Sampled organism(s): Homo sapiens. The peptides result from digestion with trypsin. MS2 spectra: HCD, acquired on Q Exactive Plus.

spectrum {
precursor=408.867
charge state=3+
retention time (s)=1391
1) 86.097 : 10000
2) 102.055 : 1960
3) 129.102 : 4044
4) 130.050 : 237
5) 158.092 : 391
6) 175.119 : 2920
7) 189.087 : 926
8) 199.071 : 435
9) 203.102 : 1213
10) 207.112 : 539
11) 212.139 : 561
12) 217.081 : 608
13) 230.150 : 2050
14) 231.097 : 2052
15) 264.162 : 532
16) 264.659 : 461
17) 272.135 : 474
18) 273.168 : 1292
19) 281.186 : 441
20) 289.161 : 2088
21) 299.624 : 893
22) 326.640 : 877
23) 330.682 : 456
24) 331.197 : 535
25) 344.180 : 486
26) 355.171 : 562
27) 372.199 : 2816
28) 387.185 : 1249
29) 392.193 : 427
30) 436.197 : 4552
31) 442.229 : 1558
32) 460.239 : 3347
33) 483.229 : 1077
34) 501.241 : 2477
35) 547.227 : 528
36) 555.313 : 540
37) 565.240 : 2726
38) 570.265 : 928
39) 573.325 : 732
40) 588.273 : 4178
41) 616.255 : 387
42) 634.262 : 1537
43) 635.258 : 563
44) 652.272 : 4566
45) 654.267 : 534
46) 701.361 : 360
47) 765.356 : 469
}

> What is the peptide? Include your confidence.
{"TKTEISEM[Oxidation]NR": "99%"}

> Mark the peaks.
immonium L/I 86.10
immonium E 102.06
y(1)-NH3 158.09
y(1) 175.12
internal SE-CO 189.09
internal SE-H2O 199.07
internal TE-CO 203.10
b(2)-H2O 212.14
internal SE 217.08
b(2) 230.15
internal TE 231.10
y(2)-NH3 272.14
y(2) 289.16
y(5)++ 326.64
b(6)++ 330.68
b(3) 331.20
internal TEI 344.18
y(3)-CH4SO 372.20
y(3) 436.20
b(4)-H2O 442.23
b(4) 460.24
y(4)-CH4SO 501.24
y(4)-H2O 547.23
b(5)-H2O 555.31
y(4) 565.24
b(5) 573.33
y(5)-CH4SO 588.27
y(5)-H2O 634.26
y(5) 652.27
y(6)-CH4SO 701.36
y(6) 765.36

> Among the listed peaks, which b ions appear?
b2, b3, b4, b5 and b6.

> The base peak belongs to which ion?
The peak at m/z 86.097 is the ion immonium L/I, which here means the immonium ion of leucine or isoleucine.

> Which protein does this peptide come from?
Keratin, type II cytoskeletal 8 (KRT8, P05787), residues 303 to 312.